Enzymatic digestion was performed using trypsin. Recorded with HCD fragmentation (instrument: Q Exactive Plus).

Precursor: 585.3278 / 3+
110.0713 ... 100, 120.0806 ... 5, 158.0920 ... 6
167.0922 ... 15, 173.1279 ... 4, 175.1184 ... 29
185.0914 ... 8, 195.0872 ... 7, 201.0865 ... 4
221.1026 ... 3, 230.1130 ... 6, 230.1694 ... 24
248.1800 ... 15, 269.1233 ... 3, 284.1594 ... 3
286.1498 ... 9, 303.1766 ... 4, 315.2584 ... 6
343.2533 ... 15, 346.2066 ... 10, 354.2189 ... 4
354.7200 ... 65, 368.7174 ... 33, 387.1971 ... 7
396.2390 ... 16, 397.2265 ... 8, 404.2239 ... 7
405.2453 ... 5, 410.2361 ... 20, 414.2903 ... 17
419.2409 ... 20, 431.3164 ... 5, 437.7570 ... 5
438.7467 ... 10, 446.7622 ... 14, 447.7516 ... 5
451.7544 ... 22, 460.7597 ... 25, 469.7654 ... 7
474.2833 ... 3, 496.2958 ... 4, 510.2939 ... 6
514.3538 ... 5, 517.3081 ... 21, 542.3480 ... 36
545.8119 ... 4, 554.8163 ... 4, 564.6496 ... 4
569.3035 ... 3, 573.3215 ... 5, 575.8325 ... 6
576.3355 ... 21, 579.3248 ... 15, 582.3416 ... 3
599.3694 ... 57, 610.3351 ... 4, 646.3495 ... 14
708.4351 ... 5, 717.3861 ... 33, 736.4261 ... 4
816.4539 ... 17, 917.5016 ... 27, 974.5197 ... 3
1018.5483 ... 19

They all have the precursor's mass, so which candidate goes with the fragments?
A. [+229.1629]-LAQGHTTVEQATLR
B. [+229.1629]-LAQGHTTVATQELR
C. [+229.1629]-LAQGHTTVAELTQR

Final answer: C, [+229.1629]-LAQGHTTVAELTQR. b and y ions matched in the spectrum: 13 for A, 15 for B and 18 for C.

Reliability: confident
Marked peaks:
ion	m/z
imm. H	110.0713
y1-17	158.0920
int(GH-28)	167.0922
y1	175.1184
int(GH)	195.0872
int(AE)	201.0865
int(TQ)	230.1130
intact tag	230.1694
y2-17	286.1498
y2	303.1766
a1	315.2584
b1	343.2533
b5^2	368.7174
y3-17	387.1971
y3	404.2239
b6-18^2	410.2361
b2	414.2903
b6^2	419.2409
b7-18^2	460.7597
b7^2	469.7654
b8-18^2	510.2939
a3	514.3538
y4	517.3081
b3	542.3480
b9-18^2	545.8119
b9^2	554.8163
y10-18^2	569.3035
precursor-18^3	579.3248
b4-17	582.3416
b4	599.3694
b10-18^2	610.3351
y5	646.3495
a5	708.4351
y6	717.3861
b5	736.4261
y7	816.4539
y8	917.5016
y9	1018.5483